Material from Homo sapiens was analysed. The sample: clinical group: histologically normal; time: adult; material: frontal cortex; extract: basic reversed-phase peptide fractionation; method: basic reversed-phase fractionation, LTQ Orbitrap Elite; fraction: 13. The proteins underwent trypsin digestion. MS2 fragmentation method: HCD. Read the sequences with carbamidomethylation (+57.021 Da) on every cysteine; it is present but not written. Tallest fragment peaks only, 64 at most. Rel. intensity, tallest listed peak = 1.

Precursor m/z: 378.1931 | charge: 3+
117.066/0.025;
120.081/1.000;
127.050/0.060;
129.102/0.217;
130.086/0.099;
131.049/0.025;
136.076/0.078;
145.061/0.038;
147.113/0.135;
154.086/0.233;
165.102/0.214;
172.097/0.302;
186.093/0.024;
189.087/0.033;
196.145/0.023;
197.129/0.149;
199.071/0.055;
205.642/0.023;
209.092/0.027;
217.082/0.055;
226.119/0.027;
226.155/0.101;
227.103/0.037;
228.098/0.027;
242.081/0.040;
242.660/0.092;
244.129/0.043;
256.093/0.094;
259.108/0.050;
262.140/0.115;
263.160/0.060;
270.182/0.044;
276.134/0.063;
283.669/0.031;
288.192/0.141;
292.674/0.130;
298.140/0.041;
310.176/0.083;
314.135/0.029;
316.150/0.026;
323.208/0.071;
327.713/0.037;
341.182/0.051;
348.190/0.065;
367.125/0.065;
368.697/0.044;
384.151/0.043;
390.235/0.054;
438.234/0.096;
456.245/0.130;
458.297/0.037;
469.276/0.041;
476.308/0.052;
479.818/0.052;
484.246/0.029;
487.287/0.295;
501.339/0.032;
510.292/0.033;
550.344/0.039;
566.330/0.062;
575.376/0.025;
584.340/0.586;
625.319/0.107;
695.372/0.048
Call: FQGSEPPKDK
Assignment confidence: high
Mods: none
Chemical formula: C50H77N13O17
Monoisotopic mass: 1131.5560 Da
Backbone bonds with an ion: 6 of 9
Protein match: Gamma-aminobutyric acid type B receptor subunit 2 (GABBR2, O75899)
Position in protein: 458-467
Species: Homo sapiens
Neutral mass: 1131.557 Da
Order not shown by the fragments: F1-Q2, G3-E5
Assignments:
117.066	internal GS-CO
120.081	immonium F
127.050	internal GS-H2O
129.102	y1-H2O
130.086	y1-NH3
145.061	internal GS
147.113	y1
189.087	internal SE-CO
199.071	internal SE-H2O
209.092	internal EP-H2O
217.082	internal SE
226.155	internal PK
227.103	internal EP
244.129	y2-H2O
259.108	b2-NH3
262.140	y2
276.134	b2
283.669	y5-H2O²⁺
292.674	y5²⁺
314.135	internal SEP
323.208	internal PPK
341.182	internal PKD
348.190	y6-H2O²⁺
390.235	y3
438.234	internal PPKD
469.276	y4-H2O
484.246	y9-H2O²⁺
487.287	y4
566.330	y5-H2O
584.340	y5
695.372	y6-H2O